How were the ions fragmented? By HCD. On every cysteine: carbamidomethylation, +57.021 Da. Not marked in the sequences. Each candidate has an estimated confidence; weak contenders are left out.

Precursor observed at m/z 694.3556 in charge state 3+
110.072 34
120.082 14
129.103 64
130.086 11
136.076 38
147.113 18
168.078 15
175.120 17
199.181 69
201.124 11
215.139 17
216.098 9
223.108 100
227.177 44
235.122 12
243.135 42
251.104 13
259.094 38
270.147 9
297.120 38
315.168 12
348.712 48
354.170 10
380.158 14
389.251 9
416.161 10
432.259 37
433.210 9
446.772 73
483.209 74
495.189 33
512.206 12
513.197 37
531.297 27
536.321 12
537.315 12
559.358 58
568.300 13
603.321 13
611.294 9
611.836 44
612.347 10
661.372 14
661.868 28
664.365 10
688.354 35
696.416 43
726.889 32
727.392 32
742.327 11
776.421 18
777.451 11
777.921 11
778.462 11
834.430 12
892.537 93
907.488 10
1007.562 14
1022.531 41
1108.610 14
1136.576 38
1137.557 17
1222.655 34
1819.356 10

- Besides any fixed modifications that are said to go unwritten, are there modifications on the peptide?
  No, none to report.

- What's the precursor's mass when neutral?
  Subtract 1.00728 from the m/z and multiply the result by 3: 2080.045 Da.

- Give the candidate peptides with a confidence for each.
  QGQTDVMVNTDPVHGLLTR
Match confidence: 0.99

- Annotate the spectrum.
  110.072: imm. H; 168.078: b2-H2O; 175.120: y1; 199.181: LL-CO internal; 215.139: LT internal; 216.098: NT internal; 227.177: LL internal; 297.120: b3-NH3; 315.168: VNT internal; 348.712: y6++; 389.251: y3; 446.772: y8++; 512.206: b5-H2O; 513.197: b5-NH3; 559.358: y5; 603.321: y11-NH3++; 611.836: y11++; 661.372: y12++; 688.354: precursor-H2O+++; 696.416: y6; 726.889: y13++; 727.392: y13++ isotope; 742.327: b7-H2O; 776.421: y14++; 778.462: y7-NH3; 892.537: y8; 1007.562: y9; 1108.610: y10; 1222.655: y11